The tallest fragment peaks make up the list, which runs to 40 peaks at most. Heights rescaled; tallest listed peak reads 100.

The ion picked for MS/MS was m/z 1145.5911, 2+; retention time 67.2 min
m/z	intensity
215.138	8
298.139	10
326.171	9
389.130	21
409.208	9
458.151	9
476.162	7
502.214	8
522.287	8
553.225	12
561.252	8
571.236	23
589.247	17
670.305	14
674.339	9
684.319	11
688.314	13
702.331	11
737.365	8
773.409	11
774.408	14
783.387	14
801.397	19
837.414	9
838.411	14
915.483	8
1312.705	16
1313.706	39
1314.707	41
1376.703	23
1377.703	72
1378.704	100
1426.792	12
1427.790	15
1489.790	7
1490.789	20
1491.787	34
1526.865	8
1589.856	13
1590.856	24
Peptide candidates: {"ITGDDSIVLPDLTITTNM[Oxidation]VQK": 0.90}
Formula: C98H168N24O36S | Calculated mass: 2289.1774 Da | Matched intensity: 31% | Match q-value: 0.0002 | Protein: Methanogen extracellular protein (TIGR04279 family) (MMP0369, Q6M0A2) | Observed mass: 2289.168 Da | Order not fixed by the main ion series: I1-T2, G3-D5, P10-I14, T15-K21
Assignments: 215.138 (b(2)) | 326.171 (internal LPD) | 389.130 (internal TGDD) | 502.214 (b(5)) | 561.252 (a(6)) | 571.236 (b(6)-H2O) | 589.247 (b(6)) | 674.339 (a(7)) | 684.319 (b(7)-H2O) | 702.331 (b(7)) | 773.409 (y(7)-CH4SO) | 783.387 (b(8)-H2O) | 801.397 (b(8)) | 837.414 (y(7)) | 1312.705 (y(12)-CH4SO) | 1376.703 (y(12)) | 1489.790 (y(13))

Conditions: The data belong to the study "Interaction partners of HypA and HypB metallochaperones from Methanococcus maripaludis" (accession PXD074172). Sample source (organism): Methanococcus maripaludis. The sample: material: Strep-Tactin affinity-purified protein complexes. Peptides were produced with trypsin as the protease. Spectra from Orbitrap Fusion Lumos.